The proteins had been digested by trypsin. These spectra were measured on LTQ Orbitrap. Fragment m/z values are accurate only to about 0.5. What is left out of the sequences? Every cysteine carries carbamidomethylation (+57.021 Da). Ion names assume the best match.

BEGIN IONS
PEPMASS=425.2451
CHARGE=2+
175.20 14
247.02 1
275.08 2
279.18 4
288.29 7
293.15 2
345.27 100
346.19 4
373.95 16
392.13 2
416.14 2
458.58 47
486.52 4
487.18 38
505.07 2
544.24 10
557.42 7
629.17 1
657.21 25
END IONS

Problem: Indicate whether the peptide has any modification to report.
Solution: No, there is none to report.

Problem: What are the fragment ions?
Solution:
- 345.27: y3
- 458.58: y4
- 175.20: y1
- 544.24: b5-18
- 288.29: y2
- 557.42: y5
- 279.18: y5^2
- 416.14: precursor-18^2
- 392.13: b3
- 293.15: b2
- 275.08: b2-18

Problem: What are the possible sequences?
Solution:
#1 EYVLGLR (prob. 0.99)

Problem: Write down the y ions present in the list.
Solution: y1, y2, y3, y4 and y5.

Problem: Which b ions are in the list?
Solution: b2 and b3.

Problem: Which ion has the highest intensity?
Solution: The signal at m/z 345.27 corresponds to y3, namely the last 3 residues (GLR), charge 1+.

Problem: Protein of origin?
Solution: Coatomer subunit alpha-1 (Os03g0711400, Q9AUR8), residues 1058 to 1064; the same sequence is also encoded elsewhere (other genes: 2).